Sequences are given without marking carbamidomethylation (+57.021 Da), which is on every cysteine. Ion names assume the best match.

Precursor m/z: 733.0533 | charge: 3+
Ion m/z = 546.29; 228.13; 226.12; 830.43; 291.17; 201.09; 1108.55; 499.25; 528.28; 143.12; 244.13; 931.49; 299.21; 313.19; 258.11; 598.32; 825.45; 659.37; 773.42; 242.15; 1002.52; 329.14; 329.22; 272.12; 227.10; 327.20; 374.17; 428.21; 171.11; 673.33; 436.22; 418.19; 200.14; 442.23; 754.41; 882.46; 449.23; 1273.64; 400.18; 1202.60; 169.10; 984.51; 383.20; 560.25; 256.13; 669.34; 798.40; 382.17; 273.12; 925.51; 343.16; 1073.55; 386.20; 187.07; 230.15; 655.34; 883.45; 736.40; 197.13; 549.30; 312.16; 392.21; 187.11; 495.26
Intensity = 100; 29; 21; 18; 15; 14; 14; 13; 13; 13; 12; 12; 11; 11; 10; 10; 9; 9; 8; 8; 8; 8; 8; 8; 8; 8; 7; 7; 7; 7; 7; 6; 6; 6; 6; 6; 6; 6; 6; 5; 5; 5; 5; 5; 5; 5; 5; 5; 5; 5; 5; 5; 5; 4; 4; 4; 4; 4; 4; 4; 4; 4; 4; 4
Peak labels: 143.12 = int. GL-CO; 171.11 = int. GL; 187.07 = int. GE; 187.11 = y2-NH3; 200.14 = a3; 201.09 = int. EA; 226.12 = int. AAT-H2O; 228.13 = b3; 242.15 = int. AAV; 244.13 = int. AAT; 256.13 = int. PGT; 258.11 = int. GEA; 272.12 = int. EAA; 273.12 = int. TGN; 291.17 = y3; 299.21 = a4; 313.19 = int. AAVA; 327.20 = b4; 329.14 = int. GEAA; 343.16 = int. AEAA; 386.20 = int. TGNL; 392.21 = y4; 400.18 = int. PGTSG; 449.23 = y5; 495.26 = b6-H2O; 528.28 = y6-H2O; 546.29 = y6; 655.34 = b8; 659.37 = y7; 736.40 = b9-H2O; 754.41 = b9; 773.42 = y8; 825.45 = b10; 830.43 = y9; 931.49 = y10; 984.51 = y11-H2O; 1002.52 = y11; 1073.55 = y12; 1202.60 = y13; 1273.64 = y14
First choice: GGLVGEAAVAVAEAATGNLPGTSGK
Chance of being right: 0.99
PTMs: none; Calculated mass: 2196.1386 Da; Protein's organism: Madurella mycetomatis

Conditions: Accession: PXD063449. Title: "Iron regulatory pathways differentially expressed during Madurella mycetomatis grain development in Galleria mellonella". Origin (species): Madurella mycetomatis. Sample conditions: strain: MM55; material: mycelia; treatment: iron limitation; time: 7 days; medium: iron-deplete yeast nitrogen base with glucose and glutamine, pH 6.5; extract: SDS lysate, FASP tryptic digest. The peptides come from proteins digested with trypsin. Acquisition: HCD on Q Exactive.